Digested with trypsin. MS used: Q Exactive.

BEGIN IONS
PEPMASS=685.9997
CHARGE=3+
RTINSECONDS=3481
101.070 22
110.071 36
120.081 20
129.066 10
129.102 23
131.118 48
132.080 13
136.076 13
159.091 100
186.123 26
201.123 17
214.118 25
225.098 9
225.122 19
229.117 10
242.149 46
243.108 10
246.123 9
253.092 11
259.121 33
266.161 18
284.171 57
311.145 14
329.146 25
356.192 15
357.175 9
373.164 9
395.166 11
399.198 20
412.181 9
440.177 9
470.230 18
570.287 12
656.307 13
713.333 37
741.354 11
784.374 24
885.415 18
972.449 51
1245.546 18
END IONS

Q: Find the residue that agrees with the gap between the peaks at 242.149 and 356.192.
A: The step is 114.043; asparagine (N) has residue mass 114.043 and matches it.

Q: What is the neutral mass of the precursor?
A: 2054.977 Da, i.e. (m/z − 1.00728) × 3.

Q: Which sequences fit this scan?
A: IQNVDLQSWSTAGWADHK [near certain]

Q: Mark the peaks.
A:
- 284.171: y2 +HK
- 399.198: y3 +D
- 470.230: y4 +A
- 656.307: y5 +W
- 713.333: y6 +G
- 357.175: y6²⁺
- 784.374: y7 +A
- 885.415: y8 +T
- 972.449: y9 +S
- 1245.546: y11 +SW
- 242.149: b2 +IQ
- 356.192: b3 +N
- 570.287: b5 +VD
- 129.102: y1-H2O
- 266.161: y2-H2O
- 225.122: b2-NH3
- 129.066: AG internal
- 186.123: NV-CO internal
- 201.123: DL-CO internal
- 214.118: NV internal
- 225.098: DH-CO internal
- 229.117: DL internal
- 243.108: QN internal
- 253.092: DH internal
- 329.146: NVD internal
- 101.070: Q immonium
- 110.071: H immonium
- 159.091: W immonium